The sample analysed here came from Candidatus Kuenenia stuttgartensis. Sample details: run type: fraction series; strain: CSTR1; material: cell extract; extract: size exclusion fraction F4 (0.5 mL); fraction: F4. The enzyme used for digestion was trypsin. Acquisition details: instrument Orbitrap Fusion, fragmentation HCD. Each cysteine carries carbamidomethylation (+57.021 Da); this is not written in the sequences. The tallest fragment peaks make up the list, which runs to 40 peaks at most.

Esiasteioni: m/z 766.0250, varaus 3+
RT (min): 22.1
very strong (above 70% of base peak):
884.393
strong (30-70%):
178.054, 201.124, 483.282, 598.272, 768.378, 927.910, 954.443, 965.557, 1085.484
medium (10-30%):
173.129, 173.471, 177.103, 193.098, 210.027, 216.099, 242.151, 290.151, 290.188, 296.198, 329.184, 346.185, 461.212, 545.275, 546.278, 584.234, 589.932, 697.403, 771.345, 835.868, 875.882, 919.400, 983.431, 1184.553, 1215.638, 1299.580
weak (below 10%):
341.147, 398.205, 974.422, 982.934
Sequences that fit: {"ISIQSPENQDVMGEGLHDNGR": "99%"}
Modified residues: none; Precursor error: -0.8 ppm; Explained intensity: 70%; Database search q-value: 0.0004; Order taken from the database: I1-S2, I3-Q4, N8-Q9, G13-E14, G15-L16, N19-R21
Fragment annotation: 173.13 = a2+, 201.12 = b2+, 216.10 = internal QS, 242.15 = internal IQ, 296.20 = b3-H2O+, 329.18 = internal SIQ, 341.15 = internal PEN, 346.19 = y3+, 461.21 = y4+, 584.23 = internal PENQD, 598.27 = y5+, 768.38 = y7+, 771.35 = y14++, 835.87 = y15++, 875.88 = y16-NH3++, 884.39 = y16++, 919.40 = y17-NH3++, 927.91 = y17++, 954.44 = y9+, 982.93 = y18-H2O++, 983.43 = y18-NH3++, 1085.48 = y10+, 1184.55 = y11+, 1299.58 = y12+